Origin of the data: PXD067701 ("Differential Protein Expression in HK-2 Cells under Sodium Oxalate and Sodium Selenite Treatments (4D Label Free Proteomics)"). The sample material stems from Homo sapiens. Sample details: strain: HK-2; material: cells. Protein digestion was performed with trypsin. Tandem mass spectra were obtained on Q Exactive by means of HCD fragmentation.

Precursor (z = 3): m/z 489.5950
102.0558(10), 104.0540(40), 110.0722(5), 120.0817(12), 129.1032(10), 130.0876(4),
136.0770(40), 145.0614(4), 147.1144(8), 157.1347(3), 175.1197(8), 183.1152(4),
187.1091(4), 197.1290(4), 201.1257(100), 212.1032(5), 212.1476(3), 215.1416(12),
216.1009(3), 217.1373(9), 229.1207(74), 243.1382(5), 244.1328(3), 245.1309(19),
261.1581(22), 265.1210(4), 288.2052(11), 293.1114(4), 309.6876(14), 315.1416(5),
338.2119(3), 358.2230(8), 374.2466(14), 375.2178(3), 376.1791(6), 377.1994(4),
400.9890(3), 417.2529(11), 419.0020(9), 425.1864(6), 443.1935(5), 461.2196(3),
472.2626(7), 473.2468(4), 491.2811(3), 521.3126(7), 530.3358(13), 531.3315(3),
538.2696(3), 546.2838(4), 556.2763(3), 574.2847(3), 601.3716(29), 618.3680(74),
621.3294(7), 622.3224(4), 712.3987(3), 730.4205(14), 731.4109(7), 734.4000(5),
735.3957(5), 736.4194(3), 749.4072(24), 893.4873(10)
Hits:
* SGASTGIYEALELR [99%]
Modifications: none | Elemental formula: C63H103N17O23 | Calculated monoisotopic mass: 1465.7413 Da | Measured neutral mass: 1465.763 Da | Cleavage: one end was not made by the enzyme | Order not shown by the fragments: S1-G2, S4-I7
Fragment matches:
Imm-E: 102.0558
Imm-Y: 136.0770
b2: 145.0614
y1: 175.1197
b3: 216.1009
y2: 288.2052
y3: 417.2529
b6-H2O: 443.1935
y4: 530.3358
b7-H2O: 556.2763
b7: 574.2847
y5: 601.3716
y6-H2O: 712.3987
y6: 730.4205
y7: 893.4873